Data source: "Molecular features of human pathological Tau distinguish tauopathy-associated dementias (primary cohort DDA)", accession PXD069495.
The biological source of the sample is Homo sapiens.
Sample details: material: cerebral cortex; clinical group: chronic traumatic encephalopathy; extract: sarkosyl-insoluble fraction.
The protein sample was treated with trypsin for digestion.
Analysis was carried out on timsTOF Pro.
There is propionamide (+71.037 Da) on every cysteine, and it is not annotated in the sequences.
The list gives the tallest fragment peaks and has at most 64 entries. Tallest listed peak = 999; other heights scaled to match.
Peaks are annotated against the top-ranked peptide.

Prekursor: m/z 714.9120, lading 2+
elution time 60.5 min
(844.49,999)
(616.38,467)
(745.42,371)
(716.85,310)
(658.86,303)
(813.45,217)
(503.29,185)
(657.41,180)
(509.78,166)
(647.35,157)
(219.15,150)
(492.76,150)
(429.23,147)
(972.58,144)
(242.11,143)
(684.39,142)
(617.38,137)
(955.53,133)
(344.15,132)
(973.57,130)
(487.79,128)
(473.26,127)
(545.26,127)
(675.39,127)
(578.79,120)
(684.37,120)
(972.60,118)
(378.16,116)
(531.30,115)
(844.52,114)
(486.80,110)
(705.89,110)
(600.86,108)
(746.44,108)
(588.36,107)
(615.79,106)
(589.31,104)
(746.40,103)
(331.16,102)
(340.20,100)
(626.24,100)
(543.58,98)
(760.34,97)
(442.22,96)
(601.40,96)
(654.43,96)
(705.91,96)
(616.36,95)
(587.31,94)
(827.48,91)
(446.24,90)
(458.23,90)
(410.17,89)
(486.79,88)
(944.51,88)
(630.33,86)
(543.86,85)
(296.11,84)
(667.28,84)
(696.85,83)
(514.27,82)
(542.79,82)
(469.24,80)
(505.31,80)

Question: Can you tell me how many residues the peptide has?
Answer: Length: 12 residues.

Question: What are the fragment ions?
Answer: y4 (503.29) | y5 (616.38) | y6 (745.42) | y7 (844.49) | y8 (972.58) | y8++ (486.79) | y10++ (600.86) | b3 (344.15) | b6 (684.39) | y7-NH3 (827.48) | prec-H2O++ (705.91) | VELS internal (429.23)

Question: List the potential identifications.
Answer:
1) LDDLKVELSQLR | 0.99

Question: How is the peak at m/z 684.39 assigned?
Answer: The ion b6 gives the peak at m/z 684.39; it corresponds to the first 6 residues (LDDLKV), charge 1+.

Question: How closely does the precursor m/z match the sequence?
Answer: Compared with the calculated m/z (714.9065), the error amounts to +7.7 ppm.